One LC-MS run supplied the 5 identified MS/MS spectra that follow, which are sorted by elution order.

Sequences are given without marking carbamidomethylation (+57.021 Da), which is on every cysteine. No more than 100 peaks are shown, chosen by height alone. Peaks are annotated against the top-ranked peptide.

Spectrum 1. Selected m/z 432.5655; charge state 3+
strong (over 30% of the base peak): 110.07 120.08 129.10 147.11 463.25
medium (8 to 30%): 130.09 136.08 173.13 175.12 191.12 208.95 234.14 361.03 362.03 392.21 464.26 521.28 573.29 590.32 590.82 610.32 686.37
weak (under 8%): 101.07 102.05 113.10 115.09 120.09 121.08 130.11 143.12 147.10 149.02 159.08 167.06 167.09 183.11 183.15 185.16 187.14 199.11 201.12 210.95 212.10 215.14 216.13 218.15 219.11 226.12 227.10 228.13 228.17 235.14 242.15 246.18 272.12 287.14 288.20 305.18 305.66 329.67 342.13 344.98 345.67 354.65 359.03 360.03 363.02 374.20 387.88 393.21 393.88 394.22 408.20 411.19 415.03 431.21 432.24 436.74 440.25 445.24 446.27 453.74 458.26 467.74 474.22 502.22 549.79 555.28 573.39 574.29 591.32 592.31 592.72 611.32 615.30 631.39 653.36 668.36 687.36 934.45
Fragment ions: y1 +K at 147.11 | y2 +S at 234.14 | y3 +A at 305.18 | y4 +S at 392.21 | y5 +A at 463.25 | y6 +F at 610.32 | y6++ at 305.66 | b2 +VK at 228.17 | b4 +ET at 458.26 | b5 +D at 573.29 | b5++ at 287.14 | b6 +I at 686.37 | y1-H2O at 129.10 | y1-NH3 at 130.09 | y2-H2O at 216.13 | y4-H2O at 374.20 | y5-H2O at 445.24 | y6-H2O at 592.31 | b4-H2O at 440.25 | b5-H2O at 555.28 | b6-H2O at 668.36 | AS internal at 159.08 | FA-CO internal at 191.12 | FA internal at 219.11 | KETD internal at 474.22 | immonium E at 102.05 | immonium F at 120.08 | immonium F iso1 at 121.08 | y1-H2O iso1 at 130.11 | y4 iso1 at 393.21 | y4 iso2 at 394.22 | b5 iso1 at 574.29 | y6 iso1 at 611.32
Likeliest peptide: VKETDIFASASK, probability 99%

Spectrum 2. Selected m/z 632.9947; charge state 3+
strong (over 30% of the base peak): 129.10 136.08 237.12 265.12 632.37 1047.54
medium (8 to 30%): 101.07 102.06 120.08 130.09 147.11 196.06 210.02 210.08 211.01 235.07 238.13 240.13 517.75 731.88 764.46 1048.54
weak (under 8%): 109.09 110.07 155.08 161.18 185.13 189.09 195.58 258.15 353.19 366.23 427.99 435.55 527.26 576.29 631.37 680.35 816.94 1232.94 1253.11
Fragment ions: y1 +K at 147.11 | y9 at 1047.54 | y13++ at 731.88 | y15++ +VA at 816.94 | b2 +TY at 265.12 | y1-H2O at 129.10 | y1-NH3 at 130.09 | a2 at 237.12 | PG internal at 155.08 | EK-H2O internal at 240.13 | EK internal at 258.15 | immonium Q at 101.07 | immonium E at 102.06 | immonium Y at 136.08 | a2 iso1 at 238.13 | y9 iso1 at 1048.54
Likeliest peptide: TYVASAEKPGVNEQLYK, probability 90%

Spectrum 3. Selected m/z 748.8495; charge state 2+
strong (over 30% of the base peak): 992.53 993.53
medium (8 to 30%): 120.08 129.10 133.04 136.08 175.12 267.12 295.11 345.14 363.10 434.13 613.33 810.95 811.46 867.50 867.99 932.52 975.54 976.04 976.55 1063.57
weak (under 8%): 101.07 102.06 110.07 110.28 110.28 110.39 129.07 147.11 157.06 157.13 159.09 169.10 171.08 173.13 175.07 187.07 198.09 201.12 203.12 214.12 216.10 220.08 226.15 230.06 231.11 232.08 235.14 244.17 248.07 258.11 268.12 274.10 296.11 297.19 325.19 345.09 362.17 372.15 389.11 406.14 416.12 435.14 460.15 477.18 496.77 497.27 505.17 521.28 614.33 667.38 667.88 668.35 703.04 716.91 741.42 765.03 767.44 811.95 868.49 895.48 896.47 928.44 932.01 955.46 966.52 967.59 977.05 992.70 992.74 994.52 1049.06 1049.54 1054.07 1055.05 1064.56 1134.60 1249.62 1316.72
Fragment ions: y1 +R at 175.12 | y5 at 521.28 | y6 +F at 668.35 | y9 +GGI at 895.48 | y10 +P at 992.53 | y10++ at 496.77 | y11 +A at 1063.57 | y12 +A at 1134.60 | y13 +D at 1249.62 | b2 +CS at 248.07 | b3 +D at 363.10 | b4 +A at 434.13 | b5 +A at 505.17 | b2-H2O at 230.06 | b3-H2O at 345.09 | b4-H2O at 416.12 | a1 at 133.04 | a2 at 220.08 | a4 at 406.14 | a5 at 477.18 | AP internal at 169.10 | DA internal at 187.07 | DAA internal at 258.11 | SDA internal at 274.10 | PGGI internal at 325.19 | SDAA internal at 345.14 | immonium F at 120.08 | b4 iso1 at 435.14 | y10 iso1 at 993.53
Likeliest peptide: CSDAAPGGIFGFAAR, probability 99%

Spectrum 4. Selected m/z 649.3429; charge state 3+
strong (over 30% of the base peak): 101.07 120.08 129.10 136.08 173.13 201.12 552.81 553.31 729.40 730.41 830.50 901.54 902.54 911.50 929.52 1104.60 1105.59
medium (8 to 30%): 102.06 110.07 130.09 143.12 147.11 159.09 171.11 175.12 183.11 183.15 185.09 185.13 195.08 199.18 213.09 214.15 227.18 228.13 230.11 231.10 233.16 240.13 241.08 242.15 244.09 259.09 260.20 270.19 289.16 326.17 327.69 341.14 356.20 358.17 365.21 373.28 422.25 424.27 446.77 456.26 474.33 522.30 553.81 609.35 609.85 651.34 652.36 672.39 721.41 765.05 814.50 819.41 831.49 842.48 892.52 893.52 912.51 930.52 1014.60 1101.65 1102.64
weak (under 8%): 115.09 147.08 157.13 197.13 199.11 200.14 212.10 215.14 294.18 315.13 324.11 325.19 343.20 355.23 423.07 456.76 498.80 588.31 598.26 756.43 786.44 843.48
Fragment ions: y1 +R at 175.12 | y4 +FLS at 522.30 | y5 +E at 651.34 | y5++ at 326.17 | y7 +LK at 892.52 | y7++ at 446.77 | y9 +PD at 1104.60 | y9++ at 552.81 | y10++ +L at 609.35 | b2 +EE at 259.09 | y12-NH3++ at 721.41 | b2-H2O at 241.08 | b5-H2O at 598.26 | a1 at 102.06 | a2 at 231.10 | QLL internal at 355.23 | TQQ internal at 358.17 | immonium Q at 101.07 | immonium F at 120.08 | y9++ iso1 at 553.31 | y9++ iso2 at 553.81 | y10++ iso1 at 609.85 | y7 iso1 at 893.52
Likeliest peptide: EETQQLLPDLKEFLSR, probability 99%

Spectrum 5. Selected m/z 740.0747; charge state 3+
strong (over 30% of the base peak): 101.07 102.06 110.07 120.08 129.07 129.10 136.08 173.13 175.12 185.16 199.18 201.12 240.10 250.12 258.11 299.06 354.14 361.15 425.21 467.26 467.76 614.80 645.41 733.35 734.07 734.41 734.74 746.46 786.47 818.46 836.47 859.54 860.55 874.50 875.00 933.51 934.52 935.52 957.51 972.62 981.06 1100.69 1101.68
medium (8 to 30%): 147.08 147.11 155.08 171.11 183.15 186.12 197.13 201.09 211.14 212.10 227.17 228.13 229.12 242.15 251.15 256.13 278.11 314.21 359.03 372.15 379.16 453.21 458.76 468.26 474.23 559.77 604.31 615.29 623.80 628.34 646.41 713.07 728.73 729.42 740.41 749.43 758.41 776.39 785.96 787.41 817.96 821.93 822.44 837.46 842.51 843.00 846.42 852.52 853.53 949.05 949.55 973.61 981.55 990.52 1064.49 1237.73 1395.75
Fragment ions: y1 +R at 175.12 | y5 at 645.41 | y6 +T at 746.46 | y7 +L at 859.54 | y8 +I at 972.62 | y9 +Q at 1100.69 | y10 +H at 1237.73 | y12++ +M(+15.99)L at 749.43 | y13++ +H at 817.96 | y14++ +L at 874.50 | y16++ +NV at 981.06 | b2 +EQ at 258.11 | b3 +N at 372.15 | b9++ at 559.77 | b10++ +Q at 623.80 | b13++ +ILT at 787.41 | y6-NH3 at 729.42 | y7-NH3 at 842.51 | y13-CH4SO++ at 785.96 | b2-H2O at 240.10 | b3-H2O at 354.14 | b4-H2O at 453.21 | b10-H2O++ at 614.80 | b16-NH3++ at 957.51 | a1 at 102.06 | precursor-H2O+++ at 734.07 | immonium Q at 101.07 | immonium H at 110.07 | immonium F at 120.08 | b10-H2O++ iso1 at 615.29 | y5 iso1 at 646.41 | precursor-H2O+++ iso1 at 734.41 | precursor-H2O+++ iso2 at 734.74 | y13++ iso1 at 818.46 | y7 iso1 at 860.55 | y14++ iso1 at 875.00
Likeliest peptide: EQNVLHM(+15.99)LHQILTPFLLR, probability 99%

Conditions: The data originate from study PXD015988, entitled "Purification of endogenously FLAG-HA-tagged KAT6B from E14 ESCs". Source organism: Mus musculus. The sample: strain: E14 embryonic stem cells; material: nuclear extract; genotype: endogenous N-terminal FLAG-HA-tagged Kat6b; treatment: FLAG affinity purification, bait KAT6B; extract: anti-FLAG pull-down eluate, in-gel trypsin digest. Digestion of the proteins employed trypsin. Note that the data were acquired on Orbitrap Fusion Lumos with HCD fragmentation.